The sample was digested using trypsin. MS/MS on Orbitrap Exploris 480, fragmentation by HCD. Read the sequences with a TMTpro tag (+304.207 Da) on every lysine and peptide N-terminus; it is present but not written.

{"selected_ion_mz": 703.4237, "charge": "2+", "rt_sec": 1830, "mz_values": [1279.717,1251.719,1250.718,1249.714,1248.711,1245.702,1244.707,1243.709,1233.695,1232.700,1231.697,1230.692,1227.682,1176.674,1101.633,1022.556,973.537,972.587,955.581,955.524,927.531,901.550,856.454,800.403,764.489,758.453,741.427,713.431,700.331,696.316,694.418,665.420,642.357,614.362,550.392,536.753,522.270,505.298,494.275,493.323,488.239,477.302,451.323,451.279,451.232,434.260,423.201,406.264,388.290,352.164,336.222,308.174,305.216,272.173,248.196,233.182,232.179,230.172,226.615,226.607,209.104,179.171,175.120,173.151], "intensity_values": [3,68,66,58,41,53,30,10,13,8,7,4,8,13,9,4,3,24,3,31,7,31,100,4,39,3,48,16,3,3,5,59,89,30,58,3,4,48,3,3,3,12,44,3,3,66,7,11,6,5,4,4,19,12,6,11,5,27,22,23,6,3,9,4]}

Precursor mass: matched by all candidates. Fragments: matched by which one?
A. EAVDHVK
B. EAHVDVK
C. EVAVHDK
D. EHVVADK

EAHVDVK, labeled B.

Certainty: 0.99
What each peak is: internal AH 209.104, intact tag 305.216, internal AHV 308.174, internal HVD 352.164, a1 406.264, internal AHVD 423.201, b1 434.260, internal HVDV 451.232, y5^2+ 451.279, y1 451.323, a2 477.302, b2 505.298, y2 550.392, a3 614.362, b3 642.357, y3 665.420, p-H2O^2+ 694.418, a4 713.431, b4 741.427, y4 764.489, b5 856.454, y5 901.550, a6 927.531, b6 955.524, y6 972.587